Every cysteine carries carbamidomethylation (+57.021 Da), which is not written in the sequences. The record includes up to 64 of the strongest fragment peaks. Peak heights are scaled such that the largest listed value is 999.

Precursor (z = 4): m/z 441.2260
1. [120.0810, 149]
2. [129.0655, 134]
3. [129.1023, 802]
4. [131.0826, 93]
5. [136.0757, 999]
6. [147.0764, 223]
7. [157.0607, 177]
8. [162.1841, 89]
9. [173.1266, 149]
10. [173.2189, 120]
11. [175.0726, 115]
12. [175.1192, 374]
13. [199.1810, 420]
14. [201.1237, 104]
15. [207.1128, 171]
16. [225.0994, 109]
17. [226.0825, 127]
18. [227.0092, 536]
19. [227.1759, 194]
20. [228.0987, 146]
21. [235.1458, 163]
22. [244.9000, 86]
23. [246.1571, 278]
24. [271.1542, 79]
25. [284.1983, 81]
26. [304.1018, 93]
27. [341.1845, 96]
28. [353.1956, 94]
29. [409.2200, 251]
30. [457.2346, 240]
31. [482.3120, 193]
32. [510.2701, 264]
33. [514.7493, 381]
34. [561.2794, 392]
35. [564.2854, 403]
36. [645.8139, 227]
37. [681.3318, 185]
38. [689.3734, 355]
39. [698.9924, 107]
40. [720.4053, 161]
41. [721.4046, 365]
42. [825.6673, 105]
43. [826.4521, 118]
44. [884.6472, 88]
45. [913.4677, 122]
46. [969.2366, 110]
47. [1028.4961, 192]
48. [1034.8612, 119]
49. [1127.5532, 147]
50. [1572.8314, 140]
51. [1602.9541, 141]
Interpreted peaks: 175.1192 y1; 246.1571 y2; 561.2794 y4; 689.3734 y5; 913.4677 y7; 457.2346 y7++; 1028.4961 y8; 514.7493 y8++; 1127.5532 y9; 564.2854 y9++; 645.8139 y10++; 681.3318 y11++; 227.1759 b2; 199.1810 a2; 147.0764 SS-CO internal; 157.0607 SS-H2O internal; 175.0726 SS internal; 201.1237 LS internal; 225.0994 SH internal; 353.1956 SHK internal; 136.0757 immonium Y
Suggested sequence: LLSSAYVDSHKWEAR
Match confidence: 0.90
Modified residues: none; Mass error: -5.5 ppm; Matched intensity: 52%; Measured neutral mass: 1760.875 Da; Specificity: one end was not made by the enzyme

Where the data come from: Sample species: Homo sapiens. The digestion used trypsin. MS2 spectra: HCD, acquired on Orbitrap Exploris 480.